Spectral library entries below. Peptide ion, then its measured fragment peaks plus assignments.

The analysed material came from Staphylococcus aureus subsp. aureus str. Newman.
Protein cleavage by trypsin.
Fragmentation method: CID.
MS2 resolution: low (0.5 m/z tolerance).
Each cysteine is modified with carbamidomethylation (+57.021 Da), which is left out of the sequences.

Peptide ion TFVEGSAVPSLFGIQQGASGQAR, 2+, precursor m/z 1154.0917
1832.16 (20) <y19 13C>
1831.07 (20) <y19>
1789.89 (13)
1775.27 (14)
1772.94 (16)
1687.23 (22)
1663.01 (18) <b16 13C>
1662.01 (30) <b16>
1616.91 (39) <y16 13C>
1616.01 (71) <y16>
1518.96 (32)
1517.86 (725) <y15 13C>
1516.94 (1000) <y15>
1500.95 (13) <y15-NH3 13C>
1499.86 (47) <y15-NH3>
1499.00 (24) <y15-H2O>
1420.85 (16)
1406.87 (29) <b14 13C>
1405.87 (44) <b14>
1333.71 (17) <y13 13C>
1332.74 (22) <y13>
1236.78 (13)
1235.66 (13)
1220.64 (55) <y12 13C>
1219.78 (116) <y12>
1217.81 (12)
1137.05 (13)
1136.24 (26)
1088.75 (19)
1073.66 (63) <y11 13C>
1072.61 (117) <y11>
1070.75 (23) <b11-H2O>
1030.29 (43) <y21²⁺>
1015.77 (15)
980.97 (12)
975.46 (12)
957.48 (15)
903.49 (27) <y9 13C>
902.57 (72) <y9>
885.53 (12)
792.55 (54) <b8 13C>
791.47 (126) <b8>
774.52 (68)
773.39 (211) <b8-H2O>
763.47 (14)
758.64 (22)
756.47 (29)
755.48 (52)
745.46 (14)
693.39 (16) <b7 13C>
692.38 (62) <b7>
690.45 (12)
675.42 (15) <b7-H2O 13C>
674.41 (68) <b7-H2O>
656.40 (46)
647.45 (16)
646.36 (28) <y7>
629.41 (20)
585.34 (13)
581.44 (12)
557.32 (12)
528.34 (12)
527.36 (13)
518.36 (27) <y5>
Estimated probability: 0.99